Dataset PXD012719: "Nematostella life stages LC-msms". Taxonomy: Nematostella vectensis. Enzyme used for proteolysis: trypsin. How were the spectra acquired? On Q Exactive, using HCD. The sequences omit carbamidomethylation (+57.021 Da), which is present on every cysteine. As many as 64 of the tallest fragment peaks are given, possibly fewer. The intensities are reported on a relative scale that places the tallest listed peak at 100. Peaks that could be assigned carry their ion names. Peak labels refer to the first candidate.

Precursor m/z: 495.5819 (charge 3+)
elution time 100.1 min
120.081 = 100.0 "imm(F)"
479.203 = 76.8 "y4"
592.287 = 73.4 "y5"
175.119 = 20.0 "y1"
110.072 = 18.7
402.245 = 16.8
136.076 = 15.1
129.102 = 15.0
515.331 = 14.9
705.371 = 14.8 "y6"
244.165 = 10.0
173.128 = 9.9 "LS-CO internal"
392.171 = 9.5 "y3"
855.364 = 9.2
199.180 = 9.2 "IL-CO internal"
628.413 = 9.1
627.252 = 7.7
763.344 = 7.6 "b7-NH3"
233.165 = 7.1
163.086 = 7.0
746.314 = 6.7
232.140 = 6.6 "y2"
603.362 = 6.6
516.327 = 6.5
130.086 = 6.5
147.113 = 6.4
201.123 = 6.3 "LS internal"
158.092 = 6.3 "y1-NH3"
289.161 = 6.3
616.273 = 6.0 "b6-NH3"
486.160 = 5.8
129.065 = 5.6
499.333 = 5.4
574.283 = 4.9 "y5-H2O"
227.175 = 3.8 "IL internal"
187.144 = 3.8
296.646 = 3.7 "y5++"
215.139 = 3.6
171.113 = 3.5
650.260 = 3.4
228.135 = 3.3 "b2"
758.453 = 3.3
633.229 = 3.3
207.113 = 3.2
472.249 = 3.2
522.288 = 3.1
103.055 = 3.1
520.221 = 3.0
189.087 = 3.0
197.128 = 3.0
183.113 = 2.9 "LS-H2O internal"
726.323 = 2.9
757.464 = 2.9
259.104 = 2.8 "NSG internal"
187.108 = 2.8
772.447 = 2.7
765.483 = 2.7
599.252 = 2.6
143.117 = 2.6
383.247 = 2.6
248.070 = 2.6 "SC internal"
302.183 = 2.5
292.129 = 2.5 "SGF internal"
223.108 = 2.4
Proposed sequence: INNSGFFILSCGR
Confidence: 99%
PTMs: only the fixed ones; Formula: C65H101N19O19S; Calculated mass: 1483.7242 Da; Precursor mass error: -0.2 ppm; Source protein: Ferroptosis suppressor protein 1 (NEMVEDRAFT_v1g164994, A7S0N6); Species: Nematostella vectensis; Precursor neutral mass: 1483.724 Da; Order taken from the database: I1-N2, N3-F7